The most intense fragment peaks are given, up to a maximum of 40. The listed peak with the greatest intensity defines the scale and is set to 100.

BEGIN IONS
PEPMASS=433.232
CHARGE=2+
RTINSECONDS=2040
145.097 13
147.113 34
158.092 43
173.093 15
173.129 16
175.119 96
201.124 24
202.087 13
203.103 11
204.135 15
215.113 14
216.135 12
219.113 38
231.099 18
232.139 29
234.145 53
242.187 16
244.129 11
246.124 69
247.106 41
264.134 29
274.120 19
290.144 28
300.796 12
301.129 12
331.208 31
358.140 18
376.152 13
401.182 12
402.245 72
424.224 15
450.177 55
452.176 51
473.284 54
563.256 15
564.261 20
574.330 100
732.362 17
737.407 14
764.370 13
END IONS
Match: QYTAAVGR - high, 99%
Mods: none
Formula: C37H60N12O12
Protein: Inter alpha-trypsin inhibitor, heavy chain 4 (Itih4, F7EYF5)
Residues whose order the peaks leave open: Q1-Y2
Ion assignments:
574.330 → y6
175.119 → y1
402.245 → y4
473.284 → y5
158.092 → y1-NH3
331.208 → y3
264.134 → a2
232.139 → y2
274.120 → b2-H2O
424.224 → parent-H2O²⁺
173.093 → internal-TA
215.113 → y2-NH3
376.152 → b3-NH3
145.097 → internal-TA-CO
244.129 → internal-TAA

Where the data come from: Species sampled: Rattus norvegicus. Sample details: strain: Sprague-Dawley; material: liver; treatment: none (standard diet alone); dose: 0 mg/kg body weight; medium: standard diet; time: 12 weeks. The proteins underwent trypsin digestion. The mass spectrometer used was Q Exactive, with HCD as the fragmentation method.